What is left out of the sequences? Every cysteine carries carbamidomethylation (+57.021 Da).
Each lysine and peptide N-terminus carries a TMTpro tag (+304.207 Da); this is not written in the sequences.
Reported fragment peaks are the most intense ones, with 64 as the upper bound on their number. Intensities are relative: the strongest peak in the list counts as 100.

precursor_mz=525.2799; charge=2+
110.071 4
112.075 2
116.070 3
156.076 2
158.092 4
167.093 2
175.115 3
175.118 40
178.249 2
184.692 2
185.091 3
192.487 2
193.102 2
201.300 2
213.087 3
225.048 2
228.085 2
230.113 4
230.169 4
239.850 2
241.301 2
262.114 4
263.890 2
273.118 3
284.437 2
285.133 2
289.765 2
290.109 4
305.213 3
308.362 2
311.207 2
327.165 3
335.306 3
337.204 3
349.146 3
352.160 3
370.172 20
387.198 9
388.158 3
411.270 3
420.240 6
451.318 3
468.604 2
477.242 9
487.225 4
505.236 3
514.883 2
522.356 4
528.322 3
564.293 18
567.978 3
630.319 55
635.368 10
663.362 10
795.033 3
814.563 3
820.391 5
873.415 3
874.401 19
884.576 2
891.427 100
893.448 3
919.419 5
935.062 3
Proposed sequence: DSGVPDR
Confidence: 0.60
Close rivals: none close
Measured neutral mass: 1048.545 Da
Peak identities:
110.071 4 none
112.075 2 none
116.070 3 none
156.076 2 none
158.092 4 y1-NH3
167.093 2 none
175.115 3 none
175.118 40 y1
178.249 2 none
184.692 2 none
185.091 3 none
192.487 2 none
193.102 2 none
201.300 2 none
213.087 3 none
225.048 2 none
228.085 2 none
230.113 4 none
230.169 4 none
239.850 2 none
241.301 2 none
262.114 4 none
263.890 2 none
273.118 3 y2-NH3
284.437 2 none
285.133 2 none
289.765 2 none
290.109 4 none
305.213 3 cleaved tag
308.362 2 none
311.207 2 none
327.165 3 none
335.306 3 none
337.204 3 none
349.146 3 none
352.160 3 none
370.172 20 y3-NH3
387.198 9 y3
388.158 3 none
411.270 3 none
420.240 6 b1
451.318 3 none
468.604 2 none
477.242 9 none
487.225 4 none
505.236 3 none
514.883 2 none
522.356 4 none
528.322 3 none
564.293 18 b3
567.978 3 none
630.319 55 y6
635.368 10 a4
663.362 10 b4
795.033 3 none
814.563 3 none
820.391 5 none
873.415 3 none
874.401 19 none
884.576 2 none
891.427 100 none
893.448 3 none
919.419 5 none
935.062 3 none

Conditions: Organism(s): Homo sapiens. The study asks whether the natural product sanglifehrin A, which targets the collagen chaperone cyclophilin B, reduces collagen secretion by activated myofibroblasts. The secreted proteins of TGF-beta1-stimulated IMR-90 lung fibroblasts, with and without sanglifehrin A, were profiled by TMT-labelled quantitative proteomics. Each run holds a fraction of one multiplexed pool. Recorded for this sample: strain: IMR-90; material: lung fibroblast culture supernatant (secretome); method: TMT multiplexed, Orbitrap Fusion Lumos; extract: tryptic peptides. The proteins had been digested by trypsin.